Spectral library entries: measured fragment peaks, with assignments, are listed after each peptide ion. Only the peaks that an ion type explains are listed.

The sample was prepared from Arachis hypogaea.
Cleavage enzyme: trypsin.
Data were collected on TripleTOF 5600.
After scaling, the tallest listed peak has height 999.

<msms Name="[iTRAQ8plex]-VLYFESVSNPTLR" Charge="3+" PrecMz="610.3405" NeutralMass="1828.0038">
<mz>404.278 687.375 680.429 517.364 136.075 486.303 873.471 175.120 305.214 600.345 827.492 786.434 652.426 1002.522 389.253</mz>
<intensity>999 926 741 740 648 495 418 327 279 232 184 164 159 142 132</intensity>
<ann>"b1" "y6" "b3" "b2" "imm(Y)" "y4" "y8" "y1" "cleaved tag" "y5" "b4" "y7" "a3" "y9" "y3"</ann>
</msms>
ID confidence: confident

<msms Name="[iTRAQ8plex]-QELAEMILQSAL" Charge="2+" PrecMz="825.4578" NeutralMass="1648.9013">
<mz>1119.603 1006.517 875.481 1232.687 746.437 1429.761 242.151 562.315 311.172 198.087 433.272 400.221 104.053 159.075 329.182 216.097 290.170 418.230 1360.744 132.101 203.137</mz>
<intensity>999 925 784 221 148 119 105 98 96 85 78 73 70 63 49 42 41 40 33 33 32</intensity>
<ann>"b7" "b6" "b5" "b8" "b4" "b10-H2O" "LQ internal" "b2" "LQS-H2O internal" "QS-H2O internal" "b1" "y4-H2O" "imm(M)" "SA internal" "LQS internal" "QS internal" "y3" "y4" "b9" "y1" "y2"</ann>
</msms>
ID confidence: confident